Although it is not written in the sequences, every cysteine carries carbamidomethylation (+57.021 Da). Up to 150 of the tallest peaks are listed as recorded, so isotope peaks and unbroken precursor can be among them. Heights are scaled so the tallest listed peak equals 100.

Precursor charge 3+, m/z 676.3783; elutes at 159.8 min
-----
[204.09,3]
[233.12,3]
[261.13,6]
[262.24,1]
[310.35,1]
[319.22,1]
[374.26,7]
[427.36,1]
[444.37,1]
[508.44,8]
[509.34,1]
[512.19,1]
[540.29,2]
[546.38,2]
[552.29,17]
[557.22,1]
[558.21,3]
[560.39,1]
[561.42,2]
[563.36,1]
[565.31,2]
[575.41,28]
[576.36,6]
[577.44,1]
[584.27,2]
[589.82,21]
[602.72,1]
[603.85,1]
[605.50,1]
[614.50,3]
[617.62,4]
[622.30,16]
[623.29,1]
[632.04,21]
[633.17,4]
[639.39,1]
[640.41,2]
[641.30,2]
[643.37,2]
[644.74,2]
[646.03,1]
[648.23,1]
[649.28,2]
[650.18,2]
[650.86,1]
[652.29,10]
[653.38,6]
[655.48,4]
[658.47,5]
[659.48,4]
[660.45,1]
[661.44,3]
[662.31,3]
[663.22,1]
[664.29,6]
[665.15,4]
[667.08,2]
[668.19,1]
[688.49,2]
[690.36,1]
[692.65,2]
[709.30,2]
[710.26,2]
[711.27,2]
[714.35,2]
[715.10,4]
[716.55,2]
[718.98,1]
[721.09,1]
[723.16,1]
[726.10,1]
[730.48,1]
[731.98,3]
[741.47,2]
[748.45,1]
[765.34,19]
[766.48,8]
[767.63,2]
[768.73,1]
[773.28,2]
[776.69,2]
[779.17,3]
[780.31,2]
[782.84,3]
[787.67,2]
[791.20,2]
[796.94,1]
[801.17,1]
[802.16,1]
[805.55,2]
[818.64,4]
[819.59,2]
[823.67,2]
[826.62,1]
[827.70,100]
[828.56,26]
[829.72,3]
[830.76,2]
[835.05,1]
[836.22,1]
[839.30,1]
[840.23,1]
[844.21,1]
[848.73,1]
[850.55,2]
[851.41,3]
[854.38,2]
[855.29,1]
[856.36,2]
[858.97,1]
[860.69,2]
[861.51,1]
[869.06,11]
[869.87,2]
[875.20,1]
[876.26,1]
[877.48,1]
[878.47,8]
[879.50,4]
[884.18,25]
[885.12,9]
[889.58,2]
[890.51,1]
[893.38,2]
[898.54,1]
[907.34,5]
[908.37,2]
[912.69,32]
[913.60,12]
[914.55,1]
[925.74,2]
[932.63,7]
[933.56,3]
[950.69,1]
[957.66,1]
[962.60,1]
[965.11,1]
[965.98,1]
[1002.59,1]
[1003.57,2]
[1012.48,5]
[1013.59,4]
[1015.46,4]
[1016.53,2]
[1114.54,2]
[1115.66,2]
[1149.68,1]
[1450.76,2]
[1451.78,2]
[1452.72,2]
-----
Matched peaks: y2 204.09 | y5 565.31 | y6 652.29 | y7 765.34 | y8 878.47 | y9 1015.46 | y9(2+) 508.44 | y10 1114.54 | y11(2+) 614.50 | y13(2+) 714.35 | y14(2+) 779.17 | y15(2+) 827.70 | y15(3+) 552.29 | y16(2+) 884.18 | y16(3+) 589.82 | y17(3+) 622.30 | b2 261.13 | b3 374.26 | b9 1012.48 | b10(2+) 575.41 | b11(2+) 632.04 | b12(2+) 688.49 | b13(2+) 731.98 | b14(2+) 805.55 | b16(2+) 912.69 | a2 233.12 | y7 M+1 766.48 | y8 M+1 879.50 | b9 M+1 1013.59 | y9 M+1 1016.53 | y10 M+1 1115.66
Likeliest peptide: YPLPETVLVHILSFVDGK
Est. probability: 99%
Mods: none
Molecular formula: C97H151N21O26
Precursor mass error: -0.4 ppm
Intensity explained: 57%
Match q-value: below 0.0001
Observed mass: 2026.113 Da
Order not fixed by the main ion series: T6-V7, V15-D16, G17-K18

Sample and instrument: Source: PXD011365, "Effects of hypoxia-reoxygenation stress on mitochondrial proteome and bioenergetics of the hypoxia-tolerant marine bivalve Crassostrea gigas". The sample analysed here came from Magallana gigas. Conditions of this sample: material: gill mitochondria; extract: phosphoprotein-enriched mitochondrial proteins. Digestion enzyme: trypsin. How were the ions fragmented? By CID. Fragment m/z values are accurate only to about 0.5.